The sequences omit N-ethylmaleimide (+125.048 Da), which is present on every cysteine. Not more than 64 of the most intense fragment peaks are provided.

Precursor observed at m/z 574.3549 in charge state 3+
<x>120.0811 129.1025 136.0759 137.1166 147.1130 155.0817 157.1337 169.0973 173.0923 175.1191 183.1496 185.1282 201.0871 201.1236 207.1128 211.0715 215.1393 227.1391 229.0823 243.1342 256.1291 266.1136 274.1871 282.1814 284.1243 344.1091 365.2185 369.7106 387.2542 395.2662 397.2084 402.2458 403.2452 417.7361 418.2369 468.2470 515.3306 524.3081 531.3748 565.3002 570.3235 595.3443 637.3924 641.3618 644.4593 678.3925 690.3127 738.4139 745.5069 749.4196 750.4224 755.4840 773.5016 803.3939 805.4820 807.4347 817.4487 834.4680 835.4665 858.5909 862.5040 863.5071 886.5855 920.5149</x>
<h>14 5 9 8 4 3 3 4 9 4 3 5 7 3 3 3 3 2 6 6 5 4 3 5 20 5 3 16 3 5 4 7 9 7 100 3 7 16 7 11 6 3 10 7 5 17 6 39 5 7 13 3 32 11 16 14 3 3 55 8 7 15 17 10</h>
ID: K[Label:13C(6)15N(2)]IPAILEIPPASLGQR[Label:13C(6)15N(4)] (very strong, 99%)
Mods: a heavy SILAC label on K1 and a heavy SILAC label on R16 | Molecular formula: C66[13C]12H135N15[15N]6O21 | Matched intensity: 56% | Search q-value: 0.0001 | From protein: RE12073p (Trabd, Q9VG01) | Residues whose order the peaks leave open: K1-I5, S12-Q15
Peak assignments: 169.0973 = internal PA; 185.1282 = y1; 201.1236 = internal SL; 215.1393 = internal LE-28; 243.1342 = internal LE; 256.1291 = internal PAS; 282.1814 = internal IPA; 369.7106 = y7(2+); 387.2542 = b7(2+); 395.2662 = internal IPAI; 418.2369 = y8(2+); 524.3081 = internal PAILE; 531.3748 = b5; 570.3235 = y5; 637.3924 = internal PAILEI; 641.3618 = y6; 644.4593 = b6; 738.4139 = y7; 745.5069 = a7; 755.4840 = b7-18; 773.5016 = b7; 817.4487 = y8-18; 835.4665 = y8; 858.5909 = a8; 886.5855 = b8

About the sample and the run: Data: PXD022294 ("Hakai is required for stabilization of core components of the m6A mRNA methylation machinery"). Species sampled: Drosophila melanogaster. Conditions of this sample: strain: S2R+; material: cells; silac mix: Hakai knockdown (heavy) vs lacZ control knockdown (light), forward. The digestion used trypsin. Instrument and fragmentation method: Q Exactive Plus, HCD.